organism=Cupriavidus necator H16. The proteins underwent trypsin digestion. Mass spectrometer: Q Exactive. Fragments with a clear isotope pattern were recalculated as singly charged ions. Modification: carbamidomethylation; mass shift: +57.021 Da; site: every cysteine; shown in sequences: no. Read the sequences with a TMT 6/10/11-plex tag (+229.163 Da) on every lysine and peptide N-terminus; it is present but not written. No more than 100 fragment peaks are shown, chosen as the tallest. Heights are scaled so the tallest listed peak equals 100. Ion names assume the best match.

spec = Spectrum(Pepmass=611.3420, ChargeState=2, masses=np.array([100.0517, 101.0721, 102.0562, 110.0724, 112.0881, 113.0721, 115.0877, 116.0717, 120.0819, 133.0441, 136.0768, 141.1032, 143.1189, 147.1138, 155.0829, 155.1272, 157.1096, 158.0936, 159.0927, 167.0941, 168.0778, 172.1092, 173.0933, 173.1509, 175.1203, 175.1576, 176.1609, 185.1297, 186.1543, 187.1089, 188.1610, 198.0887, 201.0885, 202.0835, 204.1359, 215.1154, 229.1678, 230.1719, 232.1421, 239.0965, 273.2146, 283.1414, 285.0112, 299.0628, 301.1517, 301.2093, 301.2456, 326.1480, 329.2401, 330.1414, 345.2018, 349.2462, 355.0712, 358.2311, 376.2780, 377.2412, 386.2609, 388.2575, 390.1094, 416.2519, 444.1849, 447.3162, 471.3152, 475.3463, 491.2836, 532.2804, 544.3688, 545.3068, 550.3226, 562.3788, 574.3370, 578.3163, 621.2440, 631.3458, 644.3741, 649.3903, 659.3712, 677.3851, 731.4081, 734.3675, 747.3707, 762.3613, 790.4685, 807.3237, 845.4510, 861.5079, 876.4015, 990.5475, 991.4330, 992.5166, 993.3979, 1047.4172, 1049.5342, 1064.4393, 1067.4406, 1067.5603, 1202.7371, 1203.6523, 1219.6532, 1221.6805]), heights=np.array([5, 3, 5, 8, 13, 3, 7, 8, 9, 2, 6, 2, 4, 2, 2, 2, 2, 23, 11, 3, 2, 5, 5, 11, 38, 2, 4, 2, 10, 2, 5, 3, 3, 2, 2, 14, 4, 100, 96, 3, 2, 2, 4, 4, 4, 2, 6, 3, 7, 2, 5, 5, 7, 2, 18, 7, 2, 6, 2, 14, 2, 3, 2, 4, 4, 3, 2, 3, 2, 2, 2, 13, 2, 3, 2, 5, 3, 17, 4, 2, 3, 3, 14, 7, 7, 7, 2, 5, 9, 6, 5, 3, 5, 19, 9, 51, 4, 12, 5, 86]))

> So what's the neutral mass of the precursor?
Applying (m/z − 1.00728) × 2 yields 1220.669 Da.

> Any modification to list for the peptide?
Nope.

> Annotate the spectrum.
y1 +R: 175.1203
y2 +G: 232.1421
y5 +LAE: 545.3068
y6 +V: 644.3741
y7 +S: 731.4081
y8 +N: 845.4510
b1 +F: 377.2412
b2 +N: 491.2836
b3 +S: 578.3163
b4 +V: 677.3851
b5 +L: 790.4685
b6 +A: 861.5079
b7 +E: 990.5475
y1-H2O: 157.1096
y1-NH3: 158.0936
y2-NH3: 215.1154
b4-H2O: 659.3712
a1: 349.2462
a3: 550.3226
a4: 649.3903
parent: 1221.6805
int. NSV-H2O: 283.1414
int. NSV: 301.1517
Imm-E: 102.0562
Imm-R-NH3: 112.0881
Imm-F: 120.0819
intact tag: 230.1719

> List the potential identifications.
FNSVLAEGR
Match confidence: 0.99

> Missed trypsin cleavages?
No missed cleavages.

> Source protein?
Long-chain-fatty-acid--CoA ligase (fadD3, Q0K6K9), residues 185 to 193.